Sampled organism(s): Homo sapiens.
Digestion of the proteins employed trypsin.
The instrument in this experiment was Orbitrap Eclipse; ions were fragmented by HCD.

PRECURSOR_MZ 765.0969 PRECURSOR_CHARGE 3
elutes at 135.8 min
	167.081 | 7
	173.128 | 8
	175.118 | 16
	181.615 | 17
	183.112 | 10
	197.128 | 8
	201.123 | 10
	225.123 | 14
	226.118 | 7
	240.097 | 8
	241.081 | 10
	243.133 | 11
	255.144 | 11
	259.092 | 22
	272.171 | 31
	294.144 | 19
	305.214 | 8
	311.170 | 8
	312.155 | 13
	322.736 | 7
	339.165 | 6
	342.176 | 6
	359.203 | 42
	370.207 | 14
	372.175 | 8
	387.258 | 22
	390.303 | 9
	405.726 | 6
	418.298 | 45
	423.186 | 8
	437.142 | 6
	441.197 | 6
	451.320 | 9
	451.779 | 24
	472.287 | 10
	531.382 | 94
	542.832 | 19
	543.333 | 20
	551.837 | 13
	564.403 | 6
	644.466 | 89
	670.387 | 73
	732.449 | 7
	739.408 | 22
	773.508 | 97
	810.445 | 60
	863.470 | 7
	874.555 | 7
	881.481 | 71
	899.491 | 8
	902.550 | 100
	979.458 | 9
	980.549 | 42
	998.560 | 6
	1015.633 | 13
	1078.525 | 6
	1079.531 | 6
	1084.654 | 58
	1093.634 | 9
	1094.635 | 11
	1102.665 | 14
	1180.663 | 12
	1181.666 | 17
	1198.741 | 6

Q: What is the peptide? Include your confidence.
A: [TMTpro]-IIIEELSLVAAS[Phospho]PTLSPR (prob. 99%)

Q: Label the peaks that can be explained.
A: internal-LS-CO at 173.128; y1+ at 175.118; internal-LS-H2O at 183.112; internal-LS at 201.123; internal-IE-H2O at 225.123; internal-EE-H2O at 241.081; internal-IE at 243.133; y2-NH3+ at 255.144; internal-EE at 259.092; y2+ at 272.171; tag ion at 305.214; y3-NH3+ at 342.176; y3+ at 359.203; y7-H3PO4++ at 370.207; internal-IEE at 372.175; a1+ at 390.303; y8-H3PO4++ at 405.726; b1+ at 418.298; internal-AS[Phospho]PT at 437.142; y4+ at 472.287; b2+ at 531.382; b3+ at 644.466; y6+ at 670.387; y7-H3PO4+ at 739.408; b4+ at 773.508; y8-H3PO4+ at 810.445; a5+ at 874.555; y9-H3PO4+ at 881.481; b5+ at 902.550; y9+ at 979.458; y10-H3PO4+ at 980.549; b6+ at 1015.633; y10+ at 1078.525; y10+ iso1 at 1079.531; b7-H2O+ at 1084.654; y11-H3PO4+ at 1093.634; y11-H3PO4+ iso1 at 1094.635; b7+ at 1102.665; y12-H3PO4+ at 1180.663; y12-H3PO4+ iso1 at 1181.666

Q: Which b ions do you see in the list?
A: b1, b2, b3, b4, b5, b6 and b7.

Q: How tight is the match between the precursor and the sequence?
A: The calculated m/z is 765.0962, so the error is +1.0 ppm.

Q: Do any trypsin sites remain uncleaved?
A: No missed cleavages.

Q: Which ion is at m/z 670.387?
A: The peak at m/z 670.387 comes from y6+, that is, the last 6 residues (PTLSPR), charge 1+.